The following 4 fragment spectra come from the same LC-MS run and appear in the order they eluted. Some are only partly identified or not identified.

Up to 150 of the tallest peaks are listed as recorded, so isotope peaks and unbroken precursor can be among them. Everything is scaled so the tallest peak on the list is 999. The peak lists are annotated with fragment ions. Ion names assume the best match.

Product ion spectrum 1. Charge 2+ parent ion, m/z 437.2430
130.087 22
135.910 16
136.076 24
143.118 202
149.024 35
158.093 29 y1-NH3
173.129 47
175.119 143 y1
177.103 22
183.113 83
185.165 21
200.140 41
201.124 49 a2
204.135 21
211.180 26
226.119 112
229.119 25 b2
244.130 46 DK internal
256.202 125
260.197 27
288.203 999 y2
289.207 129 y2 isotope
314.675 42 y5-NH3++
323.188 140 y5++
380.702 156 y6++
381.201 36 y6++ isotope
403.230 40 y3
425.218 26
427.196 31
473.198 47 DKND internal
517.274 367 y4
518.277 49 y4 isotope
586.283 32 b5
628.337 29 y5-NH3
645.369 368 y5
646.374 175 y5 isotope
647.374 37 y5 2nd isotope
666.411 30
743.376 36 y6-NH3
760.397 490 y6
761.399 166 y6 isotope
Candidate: IDKNDLR, probability 0.99
Mods: none | Monoisotopic mass: 872.4716 Da | Cleavages seen: 6 of 6 | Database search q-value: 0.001 | Source protein: Myosin regulatory light chain 2, ventricular/cardiac muscle isoform (Myl2, P51667) | Position in protein: 44-50 | Peptide ends: one end was not made by the enzyme

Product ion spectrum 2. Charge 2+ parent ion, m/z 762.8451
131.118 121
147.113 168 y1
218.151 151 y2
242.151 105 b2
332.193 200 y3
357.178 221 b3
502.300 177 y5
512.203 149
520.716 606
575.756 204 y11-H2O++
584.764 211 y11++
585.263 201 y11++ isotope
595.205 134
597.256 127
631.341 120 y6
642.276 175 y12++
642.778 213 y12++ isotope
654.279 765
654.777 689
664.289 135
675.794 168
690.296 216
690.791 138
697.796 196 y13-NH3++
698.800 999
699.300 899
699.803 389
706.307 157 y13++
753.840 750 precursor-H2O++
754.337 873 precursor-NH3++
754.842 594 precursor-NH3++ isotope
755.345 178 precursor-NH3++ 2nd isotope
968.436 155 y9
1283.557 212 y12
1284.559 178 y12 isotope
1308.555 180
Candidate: LQDAEEAVEAVNAK with a calcium ion in place of two protons (+37.947 Da); the site is not settled, probability 0.90

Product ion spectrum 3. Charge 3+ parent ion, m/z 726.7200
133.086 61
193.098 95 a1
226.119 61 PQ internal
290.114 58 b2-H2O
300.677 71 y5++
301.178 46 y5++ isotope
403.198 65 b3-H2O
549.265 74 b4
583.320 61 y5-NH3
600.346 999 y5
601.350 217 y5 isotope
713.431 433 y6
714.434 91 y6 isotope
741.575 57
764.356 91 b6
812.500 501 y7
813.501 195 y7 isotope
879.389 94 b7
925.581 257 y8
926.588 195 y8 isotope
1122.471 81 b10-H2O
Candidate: (cam)-YSIQNTDSSSLLVIPQVTR, probability 0.40

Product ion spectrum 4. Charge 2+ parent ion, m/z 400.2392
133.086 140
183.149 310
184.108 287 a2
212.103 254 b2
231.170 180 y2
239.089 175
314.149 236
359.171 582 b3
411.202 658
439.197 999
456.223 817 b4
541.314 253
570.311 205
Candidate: (cam)-GPFPIIV, probability 0.70

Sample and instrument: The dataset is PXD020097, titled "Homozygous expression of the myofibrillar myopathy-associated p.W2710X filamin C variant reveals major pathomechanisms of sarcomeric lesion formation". The sample was prepared from Mus musculus. Laser microdissection of type I and II soleus fiber sarcoplasm; formic acid lysis, reduction/alkylation, tryptic digestion; ~200 ng peptides on UltiMate 3000 nano LC coupled to Q Exactive, label-free DDA; Mascot search, spectral counting. Recorded for this sample: material: soleus muscle fiber sarcoplasm, laser-microdissected; extract: tryptic digest. Proteolysis: trypsin. MS used: Q Exactive.